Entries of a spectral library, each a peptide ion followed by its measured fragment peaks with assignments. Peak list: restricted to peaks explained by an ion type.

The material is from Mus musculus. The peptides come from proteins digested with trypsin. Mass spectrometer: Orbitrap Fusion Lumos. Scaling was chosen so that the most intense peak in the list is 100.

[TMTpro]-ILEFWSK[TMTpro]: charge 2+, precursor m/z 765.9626
120.080 61 Imm-F
159.091 25 Imm-W
305.214 82 cleaved tag
390.303 58 a1
418.298 88 b1
451.319 100 y1
531.381 37 b2
538.351 42 y2
660.424 64 b3
724.430 30 y3
807.492 40 b4
871.497 23 y4
Estimated confidence: 99%

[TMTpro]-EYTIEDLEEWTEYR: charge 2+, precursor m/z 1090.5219
136.075 26 Imm-Y
158.092 14 y1-NH3
159.091 18 Imm-W
175.118 45 y1
243.133 9 int IE
265.118 6 int YT
305.213 16 cleaved tag
321.155 23 y2-NH3
338.181 69 y2
358.160 11 int IED
406.261 21 a1
434.255 51 b1
467.223 13 y3
568.271 9 y4
569.324 7 a2
597.319 22 b2
698.366 33 b3
754.350 47 y5
811.449 18 b4
883.392 41 y6
940.495 12 b5
1012.431 9 y7
1055.518 37 b6
1125.518 100 y8
1168.605 7 b7
1240.544 22 y9
1297.643 11 b8
1369.585 13 y10
1426.676 10 b9
1746.779 18 y13
Estimated confidence: 99%